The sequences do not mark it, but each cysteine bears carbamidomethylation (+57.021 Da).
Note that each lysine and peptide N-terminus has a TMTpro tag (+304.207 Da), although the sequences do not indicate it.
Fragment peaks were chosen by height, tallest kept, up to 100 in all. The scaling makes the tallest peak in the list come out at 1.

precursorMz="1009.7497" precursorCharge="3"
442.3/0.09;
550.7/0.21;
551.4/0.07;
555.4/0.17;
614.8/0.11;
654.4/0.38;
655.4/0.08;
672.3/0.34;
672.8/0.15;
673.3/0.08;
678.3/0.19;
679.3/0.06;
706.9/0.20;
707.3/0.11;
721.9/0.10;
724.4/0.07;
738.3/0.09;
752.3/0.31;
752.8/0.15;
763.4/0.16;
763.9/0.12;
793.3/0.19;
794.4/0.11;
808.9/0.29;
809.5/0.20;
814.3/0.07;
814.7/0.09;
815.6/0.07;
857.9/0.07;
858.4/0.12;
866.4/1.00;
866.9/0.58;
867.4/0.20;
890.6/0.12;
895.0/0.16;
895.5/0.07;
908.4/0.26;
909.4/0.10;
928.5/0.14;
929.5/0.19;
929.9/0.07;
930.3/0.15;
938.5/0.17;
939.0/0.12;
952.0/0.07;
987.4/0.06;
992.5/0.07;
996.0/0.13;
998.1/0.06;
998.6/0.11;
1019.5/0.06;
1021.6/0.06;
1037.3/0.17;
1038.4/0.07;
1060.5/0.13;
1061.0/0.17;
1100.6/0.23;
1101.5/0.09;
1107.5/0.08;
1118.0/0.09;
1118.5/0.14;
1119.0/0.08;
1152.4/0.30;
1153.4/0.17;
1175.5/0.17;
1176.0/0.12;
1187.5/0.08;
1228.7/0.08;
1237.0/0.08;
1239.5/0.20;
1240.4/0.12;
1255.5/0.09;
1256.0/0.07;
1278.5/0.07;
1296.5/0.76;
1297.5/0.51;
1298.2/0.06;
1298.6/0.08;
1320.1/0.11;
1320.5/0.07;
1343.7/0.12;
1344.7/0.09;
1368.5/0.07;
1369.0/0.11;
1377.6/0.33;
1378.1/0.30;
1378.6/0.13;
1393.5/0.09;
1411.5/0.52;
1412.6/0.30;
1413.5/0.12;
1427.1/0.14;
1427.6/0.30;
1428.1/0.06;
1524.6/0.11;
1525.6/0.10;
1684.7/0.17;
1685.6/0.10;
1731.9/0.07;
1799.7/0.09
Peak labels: 678.3 is y5, 793.3 is y6, 908.4 is y7, 1037.3 is y8, 1152.4 is y9, 1239.5 is y10, 1296.5 is y11, 1411.5 is y12, 1524.6 is y13, 1684.7 is y14, 1799.7 is y15, 1107.5 is y19^2, 1187.5 is y20^2, 1237.0 is y21^2, 442.3 is b1, 555.4 is b2, 654.4 is b3, 814.3 is b4, 928.5 is b5, 1100.6 is b7, 550.7 is b7^2, 1228.7 is b8, 614.8 is b8^2, 1343.7 is b9, 672.3 is b9^2, 752.3 is b10^2, 808.9 is b11^2, 1731.9 is b12, 866.4 is b12^2, 895.0 is b13^2, 938.5 is b14^2, 996.0 is b15^2, 1060.5 is b16^2, 1118.0 is b17^2, 1175.5 is b18^2, 1255.5 is b19^2, 1320.1 is b20^2, 1377.6 is b21^2, 1427.1 is b22^2, 1019.5 is y8-H2O, 1278.5 is y11-H2O, 1393.5 is y12-H2O, 929.5 is b14-H2O^2, 1368.5 is b21-H2O^2, 655.4 is b3 M+1, 679.3 is y5 M+1, 794.4 is y6 M+1, 909.4 is y7 M+1, 1038.4 is y8 M+1, 1101.5 is b7 M+1, 1153.4 is y9 M+1, 1240.4 is y10 M+1, 1297.5 is y11 M+1, 1344.7 is b9 M+1, 1412.6 is y12 M+1, 1525.6 is y13 M+1, 1685.6 is y14 M+1
Proposed peptide: HLVCNGDQDCLDGSDEDDCEDVR
Estimated confidence: 99%
Not ruled out: none found
Intensity explained: 66%; Backbone bonds with an ion: 21 of 22; Order not fixed by the main ion series: G6-D7

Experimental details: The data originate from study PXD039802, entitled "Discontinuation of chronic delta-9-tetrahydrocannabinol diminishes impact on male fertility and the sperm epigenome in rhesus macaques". Sample from Macaca mulatta. Experimental condition: run type: fraction series; material: seminal fluid; mixed conditions: pre-THC, moderate THC, heavy THC and post-discontinuation samples plus pooled reference. Protease: trypsin. Instrument used: Orbitrap Fusion. Fragments were measured at unit resolution, so match them within 0.5 m/z.